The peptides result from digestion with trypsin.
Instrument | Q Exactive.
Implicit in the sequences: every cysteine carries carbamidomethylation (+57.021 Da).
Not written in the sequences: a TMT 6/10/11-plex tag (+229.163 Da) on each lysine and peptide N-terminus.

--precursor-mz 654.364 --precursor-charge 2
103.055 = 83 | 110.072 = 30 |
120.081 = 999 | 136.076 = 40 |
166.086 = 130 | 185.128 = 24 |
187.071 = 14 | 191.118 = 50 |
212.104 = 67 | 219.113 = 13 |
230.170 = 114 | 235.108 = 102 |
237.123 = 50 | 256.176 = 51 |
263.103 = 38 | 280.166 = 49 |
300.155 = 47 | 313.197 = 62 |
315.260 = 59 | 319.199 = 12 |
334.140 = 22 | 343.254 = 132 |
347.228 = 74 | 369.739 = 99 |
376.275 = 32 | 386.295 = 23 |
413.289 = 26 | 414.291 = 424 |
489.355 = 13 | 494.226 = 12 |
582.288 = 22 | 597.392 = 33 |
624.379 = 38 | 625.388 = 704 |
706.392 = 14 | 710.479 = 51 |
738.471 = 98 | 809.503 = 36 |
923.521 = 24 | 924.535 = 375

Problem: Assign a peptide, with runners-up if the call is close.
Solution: IAPNLADFAF
Confidence in the match: high, 99%

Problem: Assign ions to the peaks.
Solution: 120.081 is immonium F; 166.086 is y1+; 185.128 is int LA; 187.071 is int AD; 212.104 is int PN; 219.113 is y2-H2O+; 230.170 is tag ion; 235.108 is int DF-CO; 237.123 is y2+; 263.103 is int DF; 300.155 is int LAD; 315.260 is a1+; 334.140 is int ADF; 343.254 is b1+; 386.295 is a2+; 414.291 is b2+; 597.392 is a4+; 625.388 is b4+; 710.479 is a5+; 738.471 is b5+; 809.503 is b6+; 924.535 is b7+

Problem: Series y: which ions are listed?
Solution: y1 and y2.

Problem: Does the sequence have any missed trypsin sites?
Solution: No missed cleavages.